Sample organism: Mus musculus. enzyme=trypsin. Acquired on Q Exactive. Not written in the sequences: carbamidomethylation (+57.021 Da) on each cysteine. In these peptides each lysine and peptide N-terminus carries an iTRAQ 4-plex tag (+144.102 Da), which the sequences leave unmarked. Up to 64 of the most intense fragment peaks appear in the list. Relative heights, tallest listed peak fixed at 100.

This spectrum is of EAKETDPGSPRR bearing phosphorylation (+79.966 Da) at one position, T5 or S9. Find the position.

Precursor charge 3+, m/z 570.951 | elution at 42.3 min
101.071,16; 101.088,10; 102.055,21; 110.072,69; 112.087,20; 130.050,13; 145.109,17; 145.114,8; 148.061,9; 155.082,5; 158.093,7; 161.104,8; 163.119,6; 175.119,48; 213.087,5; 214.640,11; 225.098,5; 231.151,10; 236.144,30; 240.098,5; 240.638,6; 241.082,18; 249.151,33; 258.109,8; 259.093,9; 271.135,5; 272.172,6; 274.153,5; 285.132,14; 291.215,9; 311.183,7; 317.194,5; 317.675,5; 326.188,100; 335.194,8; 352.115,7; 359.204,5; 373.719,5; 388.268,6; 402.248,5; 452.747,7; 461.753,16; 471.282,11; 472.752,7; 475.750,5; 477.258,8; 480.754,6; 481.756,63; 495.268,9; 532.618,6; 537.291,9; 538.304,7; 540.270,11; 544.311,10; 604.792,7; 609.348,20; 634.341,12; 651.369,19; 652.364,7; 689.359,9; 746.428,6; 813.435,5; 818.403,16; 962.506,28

Modification at S9 explains b6^2 at 481.756 and b6 at 962.506; modification at T5 does not. S9 is the site: EAKETDPGS[Phospho]PRR.

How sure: 0.99
Labelled peaks: y1 +R at 175.119, y3^2 +PR at 214.640, b1 +E at 274.153, b4 +AKE at 746.428, b4^2 at 373.719, b6 +TD at 962.506, b6^2 at 481.756, y1-NH3 at 158.093, y4-H3PO4^2 at 249.151, y6-H3PO4 at 651.369, y6-H3PO4^2 at 326.188, b6-H2O^2 at 472.752, a2 at 317.194, E immonium at 102.055, R-NH3 immonium at 112.087, whole tag at 145.109